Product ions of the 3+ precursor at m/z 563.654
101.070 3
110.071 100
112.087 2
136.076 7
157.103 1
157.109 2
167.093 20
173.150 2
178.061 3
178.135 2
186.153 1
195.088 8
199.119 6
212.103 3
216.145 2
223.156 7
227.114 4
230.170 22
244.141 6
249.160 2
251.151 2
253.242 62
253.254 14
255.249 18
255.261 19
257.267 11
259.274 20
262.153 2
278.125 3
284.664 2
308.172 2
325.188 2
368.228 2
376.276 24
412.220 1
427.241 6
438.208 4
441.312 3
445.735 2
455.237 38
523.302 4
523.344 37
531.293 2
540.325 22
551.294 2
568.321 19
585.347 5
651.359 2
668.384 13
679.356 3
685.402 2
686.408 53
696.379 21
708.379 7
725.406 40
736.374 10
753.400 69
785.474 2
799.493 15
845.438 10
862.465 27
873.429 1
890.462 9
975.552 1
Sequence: RSPNLQGHIYFK[TMT6plex] (prob. 0.99)
Modifications: a TMT 6/10/11-plex tag on K12
Formula: C75[13C]4H122N21[15N]O19
Calculated monoisotopic mass: 1687.9361 Da
Share of listed intensity explained: 75%
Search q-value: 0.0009
Precursor neutral mass: 1687.940 Da
Order not fixed by the main ion series: R1-S2, P3-N4
Assignments:
101.070: immonium Q
110.071: immonium H
112.087: immonium R-NH3
136.076: immonium Y
167.093: GH-CO internal
195.088: GH internal
212.103: PN internal
216.145: a2
223.156: HI-CO internal
227.114: b2-NH3
230.170: cleaved tag
244.141: b2
251.151: HI internal
284.664: b5++
308.172: GHI internal
325.188: PNL internal
376.276: y1
412.220: SPNL internal
427.241: a4
438.208: b4-NH3
445.735: b8++
455.237: b4
523.344: y2
540.325: a5
551.294: b5-NH3
568.321: b5
668.384: a6
679.356: b6-NH3
686.408: y3
696.379: b6
725.406: a7
736.374: b7-NH3
753.400: b7
799.493: y4
862.465: a8
873.429: b8-NH3
890.462: b8

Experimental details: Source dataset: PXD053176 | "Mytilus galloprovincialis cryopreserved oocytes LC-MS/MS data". The sample under study is from Mytilus galloprovincialis. Experimental condition: material: oocytes; multiplexed conditions: seawater control, DMSO 1.5 M, ethylene glycol 1.5 M, each cryoprotectant with flash freezing or monitored slow freezing; fraction: 6. The digesting enzyme was trypsin. Mass spectrometer: LTQ Orbitrap Elite.